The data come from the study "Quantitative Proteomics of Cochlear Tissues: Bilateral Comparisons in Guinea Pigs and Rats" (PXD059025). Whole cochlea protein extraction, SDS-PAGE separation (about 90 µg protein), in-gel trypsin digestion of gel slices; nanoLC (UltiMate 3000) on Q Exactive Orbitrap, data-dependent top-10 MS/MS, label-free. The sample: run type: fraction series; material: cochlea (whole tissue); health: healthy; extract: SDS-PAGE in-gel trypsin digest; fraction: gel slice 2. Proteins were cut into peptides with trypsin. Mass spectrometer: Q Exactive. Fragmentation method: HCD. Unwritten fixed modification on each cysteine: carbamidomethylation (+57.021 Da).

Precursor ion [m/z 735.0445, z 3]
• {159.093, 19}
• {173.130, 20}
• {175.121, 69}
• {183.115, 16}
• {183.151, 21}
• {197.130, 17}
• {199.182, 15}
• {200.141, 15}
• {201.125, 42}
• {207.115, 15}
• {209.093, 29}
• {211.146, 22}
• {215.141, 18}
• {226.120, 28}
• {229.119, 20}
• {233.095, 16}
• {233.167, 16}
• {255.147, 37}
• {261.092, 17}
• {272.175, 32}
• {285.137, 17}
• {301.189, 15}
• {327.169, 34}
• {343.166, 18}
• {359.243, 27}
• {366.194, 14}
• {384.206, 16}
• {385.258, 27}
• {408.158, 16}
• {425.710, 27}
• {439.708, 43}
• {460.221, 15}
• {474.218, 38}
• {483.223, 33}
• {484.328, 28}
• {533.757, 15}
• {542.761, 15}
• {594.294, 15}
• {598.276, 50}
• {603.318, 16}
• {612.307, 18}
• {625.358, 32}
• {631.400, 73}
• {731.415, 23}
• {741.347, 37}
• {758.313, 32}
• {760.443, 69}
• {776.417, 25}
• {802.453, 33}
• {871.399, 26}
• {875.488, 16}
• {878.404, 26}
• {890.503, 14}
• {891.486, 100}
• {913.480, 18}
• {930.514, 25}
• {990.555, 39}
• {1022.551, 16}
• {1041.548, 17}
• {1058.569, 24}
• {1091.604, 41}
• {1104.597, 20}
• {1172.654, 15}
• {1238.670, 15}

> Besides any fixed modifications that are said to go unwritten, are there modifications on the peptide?
Yes, this peptide carries cyclisation to pyroglutamate on the N-terminus.

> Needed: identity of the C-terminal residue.
Arginine (R).

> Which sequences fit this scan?
[-17.0265]-QSGVKEEHSFTVMEFVLPR [99%]

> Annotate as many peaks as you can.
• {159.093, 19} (?)
• {173.130, 20} (TV-CO internal)
• {175.121, 69} (y1)
• {183.115, 16} (TV-H2O internal)
• {183.151, 21} (LP-CO internal)
• {197.130, 17} (?)
• {199.182, 15} (?)
• {200.141, 15} (?)
• {201.125, 42} (TV internal)
• {207.115, 15} (?)
• {209.093, 29} (?)
• {211.146, 22} (LP internal)
• {215.141, 18} (?)
• {226.120, 28} (?)
• {229.119, 20} (?)
• {233.095, 16} (?)
• {233.167, 16} (?)
• {255.147, 37} (y2-NH3)
• {261.092, 17} (ME internal)
• {272.175, 32} (y2)
• {285.137, 17} (?)
• {301.189, 15} (?)
• {327.169, 34} (?)
• {343.166, 18} (?)
• {359.243, 27} (?)
• {366.194, 14} (?)
• {384.206, 16} (?)
• {385.258, 27} (y3)
• {408.158, 16} (?)
• {425.710, 27} (?)
• {439.708, 43} (b8 2+)
• {460.221, 15} (?)
• {474.218, 38} (b9-H2O 2+)
• {483.223, 33} (b9 2+)
• {484.328, 28} (y4)
• {533.757, 15} (?)
• {542.761, 15} (?)
• {594.294, 15} (b6-H2O)
• {598.276, 50} (b11-H2O 2+)
• {603.318, 16} (?)
• {612.307, 18} (b6)
• {625.358, 32} (?)
• {631.400, 73} (y5)
• {731.415, 23} (?)
• {741.347, 37} (b7)
• {758.313, 32} (?)
• {760.443, 69} (y6)
• {776.417, 25} (?)
• {802.453, 33} (?)
• {871.399, 26} (?)
• {875.488, 16} (?)
• {878.404, 26} (b8)
• {890.503, 14} (?)
• {891.486, 100} (y7)
• {913.480, 18} (?)
• {930.514, 25} (?)
• {990.555, 39} (y8)
• {1022.551, 16} (?)
• {1041.548, 17} (?)
• {1058.569, 24} (?)
• {1091.604, 41} (y9)
• {1104.597, 20} (?)
• {1172.654, 15} (?)
• {1238.670, 15} (y10)